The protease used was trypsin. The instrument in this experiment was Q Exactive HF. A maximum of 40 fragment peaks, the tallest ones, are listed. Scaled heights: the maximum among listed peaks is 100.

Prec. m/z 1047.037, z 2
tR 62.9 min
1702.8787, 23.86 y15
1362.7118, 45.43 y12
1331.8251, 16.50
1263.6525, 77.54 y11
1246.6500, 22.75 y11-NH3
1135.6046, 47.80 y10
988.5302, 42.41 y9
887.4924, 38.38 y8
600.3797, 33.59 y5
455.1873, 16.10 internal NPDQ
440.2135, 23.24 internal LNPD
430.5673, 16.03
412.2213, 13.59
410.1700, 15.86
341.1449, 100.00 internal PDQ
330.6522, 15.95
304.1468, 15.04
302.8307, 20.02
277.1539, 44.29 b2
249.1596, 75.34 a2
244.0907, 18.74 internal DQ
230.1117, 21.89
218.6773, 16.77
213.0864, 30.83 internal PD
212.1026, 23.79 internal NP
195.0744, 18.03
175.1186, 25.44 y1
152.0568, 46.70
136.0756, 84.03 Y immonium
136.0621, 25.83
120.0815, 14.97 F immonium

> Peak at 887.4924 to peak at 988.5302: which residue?
With a residue mass of 101.0477, threonine (T) matches the gap of 101.0378.

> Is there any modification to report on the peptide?
The answer is no.

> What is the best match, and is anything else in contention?
YLNPDQVQFTSAELAQIR 0.99

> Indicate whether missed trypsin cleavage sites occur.
Missed cleavages: none.

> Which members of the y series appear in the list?
y1, y5, y8, y9, y10, y11, y12 and y15.

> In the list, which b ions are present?
b2.

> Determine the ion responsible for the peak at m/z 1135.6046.
m/z 1135.6046 = y10; the last 10 residues (FTSAELAQIR), charge 1+.